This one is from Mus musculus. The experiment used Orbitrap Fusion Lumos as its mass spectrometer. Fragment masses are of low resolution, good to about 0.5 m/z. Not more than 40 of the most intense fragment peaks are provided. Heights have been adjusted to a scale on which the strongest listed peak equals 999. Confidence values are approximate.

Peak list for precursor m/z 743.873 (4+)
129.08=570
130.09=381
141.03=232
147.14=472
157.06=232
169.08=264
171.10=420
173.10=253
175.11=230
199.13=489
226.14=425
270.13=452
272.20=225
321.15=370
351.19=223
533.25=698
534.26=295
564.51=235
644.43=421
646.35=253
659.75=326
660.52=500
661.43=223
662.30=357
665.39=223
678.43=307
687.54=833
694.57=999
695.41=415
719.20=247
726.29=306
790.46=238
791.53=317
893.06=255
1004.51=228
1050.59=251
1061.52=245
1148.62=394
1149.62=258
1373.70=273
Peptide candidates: no reliable match